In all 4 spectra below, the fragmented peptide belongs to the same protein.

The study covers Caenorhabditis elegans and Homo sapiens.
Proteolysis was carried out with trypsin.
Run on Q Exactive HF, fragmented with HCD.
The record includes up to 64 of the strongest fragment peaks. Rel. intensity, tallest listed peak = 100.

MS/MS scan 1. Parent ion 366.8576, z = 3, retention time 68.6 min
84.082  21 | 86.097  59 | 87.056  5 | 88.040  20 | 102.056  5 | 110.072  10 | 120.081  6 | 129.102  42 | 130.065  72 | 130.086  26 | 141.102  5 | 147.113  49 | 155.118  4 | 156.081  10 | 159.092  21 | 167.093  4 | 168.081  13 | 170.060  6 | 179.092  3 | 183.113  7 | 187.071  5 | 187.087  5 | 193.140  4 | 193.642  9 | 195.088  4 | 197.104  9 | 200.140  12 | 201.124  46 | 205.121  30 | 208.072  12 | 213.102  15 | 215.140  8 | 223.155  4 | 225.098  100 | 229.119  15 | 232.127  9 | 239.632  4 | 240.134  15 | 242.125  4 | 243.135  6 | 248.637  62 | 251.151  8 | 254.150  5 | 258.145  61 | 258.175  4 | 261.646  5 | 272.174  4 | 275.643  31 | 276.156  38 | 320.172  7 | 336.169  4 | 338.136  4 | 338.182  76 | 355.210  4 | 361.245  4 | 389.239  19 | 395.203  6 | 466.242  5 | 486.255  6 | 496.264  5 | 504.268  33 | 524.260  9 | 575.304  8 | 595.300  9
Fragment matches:
mz,ion
147.113,y1 +K
276.156,y2 +E
389.239,y3 +I
504.268,y4 +D
575.304,y5 +A
225.098,b2 +SH
338.182,b3 +L
524.260,b4 +W
595.300,b5 +A
129.102,y1-H2O
130.086,y1-NH3
258.145,y2-H2O
486.255,y4-H2O
320.172,b3-H2O
197.104,a2
496.264,a4
187.071,int. AD
201.124,int. DI-CO
215.140,int. IE-CO
223.155,int. HL-CO
229.119,int. DI
243.135,int. IE
251.151,int. HL
84.082,imm K-NH3
86.097,imm L/I
88.040,imm D
102.056,imm E
110.072,imm H
159.092,imm W
Ranked matches:
1) SHLWADIEK [99%]

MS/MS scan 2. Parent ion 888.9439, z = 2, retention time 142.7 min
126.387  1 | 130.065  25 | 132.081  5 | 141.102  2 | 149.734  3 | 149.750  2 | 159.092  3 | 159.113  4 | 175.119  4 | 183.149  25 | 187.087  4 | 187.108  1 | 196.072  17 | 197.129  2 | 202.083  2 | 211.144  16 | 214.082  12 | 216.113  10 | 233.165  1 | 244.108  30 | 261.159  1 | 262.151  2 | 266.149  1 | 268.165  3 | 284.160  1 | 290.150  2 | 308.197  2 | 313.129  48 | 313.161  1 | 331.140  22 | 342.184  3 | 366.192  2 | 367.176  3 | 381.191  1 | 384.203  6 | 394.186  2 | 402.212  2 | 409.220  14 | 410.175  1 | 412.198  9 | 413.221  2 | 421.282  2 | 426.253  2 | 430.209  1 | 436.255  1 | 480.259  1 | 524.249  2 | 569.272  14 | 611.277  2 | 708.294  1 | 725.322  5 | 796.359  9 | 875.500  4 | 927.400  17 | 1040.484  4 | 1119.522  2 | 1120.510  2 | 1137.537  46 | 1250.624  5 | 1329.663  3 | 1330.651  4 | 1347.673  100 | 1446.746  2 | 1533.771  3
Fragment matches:
mz,ion
175.119,y1 +R
262.151,y2 +S
409.220,y3 +F
524.249,y4 +D
611.277,y5 +S
725.322,y6 +N
796.359,y7 +A
927.400,y8 +M
1040.484,y9 +I
1137.537,y10 +P
569.272,y10(2+)
1250.624,y11 +L
1347.673,y12 +P
1446.746,y13 +V
1533.771,y14 +S
244.108,b2 +GW
331.140,b3 +S
430.209,b4 +V
708.294,y6-NH3
1119.522,y10-H2O
1120.510,y10-NH3
1329.663,y12-H2O
1330.651,y12-NH3
313.129,b3-H2O
412.198,b4-H2O
216.113,a2
402.212,a4
159.113,int. SV-CO
183.149,int. PL-CO
187.108,int. SV
197.129,int. VP
202.083,int. NS
211.144,int. PL
266.149,int. SVP-H2O
284.160,int. SVP
308.197,int. PLP
342.184,int. PIM
413.221,int. PIMA
421.282,int. PLPI
159.092,imm W
Ranked matches:
1) GWSVPLPIMANSDFSR [99%]

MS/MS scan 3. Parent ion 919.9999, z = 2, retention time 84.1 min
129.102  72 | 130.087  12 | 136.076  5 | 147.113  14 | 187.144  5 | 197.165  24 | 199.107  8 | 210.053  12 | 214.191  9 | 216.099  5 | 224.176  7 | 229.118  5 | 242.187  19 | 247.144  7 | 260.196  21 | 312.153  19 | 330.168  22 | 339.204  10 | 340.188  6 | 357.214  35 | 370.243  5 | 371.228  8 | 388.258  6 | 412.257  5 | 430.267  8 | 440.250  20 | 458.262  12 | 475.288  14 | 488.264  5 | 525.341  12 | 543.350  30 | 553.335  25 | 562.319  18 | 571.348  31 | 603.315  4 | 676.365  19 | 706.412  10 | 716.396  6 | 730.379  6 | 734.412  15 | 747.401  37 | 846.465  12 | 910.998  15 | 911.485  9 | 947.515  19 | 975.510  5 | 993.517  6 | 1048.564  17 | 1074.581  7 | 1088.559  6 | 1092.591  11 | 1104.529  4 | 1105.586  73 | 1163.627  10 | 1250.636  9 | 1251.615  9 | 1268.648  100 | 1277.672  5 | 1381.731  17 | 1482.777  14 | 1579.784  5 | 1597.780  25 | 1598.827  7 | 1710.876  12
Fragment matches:
mz,ion
147.113,y1 +K
260.196,y2 +L
388.258,y3 +Q
475.288,y4 +S
562.319,y5 +S
676.365,y6 +N
747.401,y7 +A
846.465,y8 +V
947.515,y9 +T
1048.564,y10 +T
1105.586,y11 +G
1268.648,y12 +Y
1381.731,y13 +I
1482.777,y14 +T
1710.876,y16 +LD
242.187,b2 +KL
357.214,b3 +D
458.262,b4 +T
571.348,b5 +I
734.412,b6 +Y
993.517,b9 +GTT
1092.591,b10 +V
1163.627,b11 +A
1277.672,b12 +N
1579.784,b15 +SSQ
129.102,y1-H2O
130.087,y1-NH3
370.243,y3-H2O
371.228,y3-NH3
730.379,y7-NH3
1088.559,y11-NH3
1250.636,y12-H2O
1251.615,y12-NH3
224.176,b2-H2O
339.204,b3-H2O
340.188,b3-NH3
440.250,b4-H2O
553.335,b5-H2O
716.396,b6-H2O
975.510,b9-H2O
488.264,b9-H2O(2+)
1074.581,b10-H2O
214.191,a2
430.267,a4
543.350,a5
706.412,a6
910.998,parent-H2O(2+)
911.485,parent-NH3(2+)
216.099,int. SQ
229.118,int. LD
312.153,int. LDT-H2O
330.168,int. LDT
136.076,imm Y
Ranked matches:
1) KLDTIYGTTVANSSQLK [99%]

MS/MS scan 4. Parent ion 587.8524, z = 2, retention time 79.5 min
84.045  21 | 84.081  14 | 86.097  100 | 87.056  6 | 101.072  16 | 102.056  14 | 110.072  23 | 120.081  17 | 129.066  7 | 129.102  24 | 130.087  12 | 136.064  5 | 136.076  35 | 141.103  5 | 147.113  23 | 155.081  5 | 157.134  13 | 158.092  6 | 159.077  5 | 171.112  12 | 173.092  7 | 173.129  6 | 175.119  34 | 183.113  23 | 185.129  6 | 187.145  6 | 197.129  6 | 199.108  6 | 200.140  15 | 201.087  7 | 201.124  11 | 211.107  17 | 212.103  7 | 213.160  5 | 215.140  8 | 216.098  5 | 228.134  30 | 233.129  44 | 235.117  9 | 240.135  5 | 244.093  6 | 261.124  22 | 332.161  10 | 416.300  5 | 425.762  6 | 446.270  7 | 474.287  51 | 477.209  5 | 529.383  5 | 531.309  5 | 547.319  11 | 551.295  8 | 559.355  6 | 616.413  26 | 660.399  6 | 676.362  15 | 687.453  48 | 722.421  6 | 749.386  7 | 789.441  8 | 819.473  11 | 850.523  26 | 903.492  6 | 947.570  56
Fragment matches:
mz,ion
147.113,y1 +K
416.300,y3 +LR
529.383,y4 +I
616.413,y5 +S
687.453,y6 +A
850.523,y7 +Y
425.762,y7(2+)
947.570,y8 +P
474.287,y8(2+)
531.309,y9(2+) +N
228.134,b2 +LN
129.102,y1-H2O
130.087,y1-NH3
211.107,b2-NH3
200.140,a2
159.077,int. AS
173.129,int. SI-CO
183.113,int. SI-H2O
201.124,int. SI
212.103,int. NP
233.129,int. PY-CO
261.124,int. PY
332.161,int. PYA
84.081,imm K-NH3
86.097,imm L/I
87.056,imm N
136.076,imm Y
Ranked matches:
1) LNPYASILRK [99%]

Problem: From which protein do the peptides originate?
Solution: Large ribosomal subunit protein uL4 (rpl-4, O02056, Caenorhabditis elegans).

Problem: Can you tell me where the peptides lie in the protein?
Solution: SHLWADIEK (173-181), KLDTIYGTTVANSSQLK (258-274), GWSVPLPIMANSDFSR (276-291), LNPYASILRK (328-337).

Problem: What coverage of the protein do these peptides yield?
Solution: Covered residues: 52/345 (15%).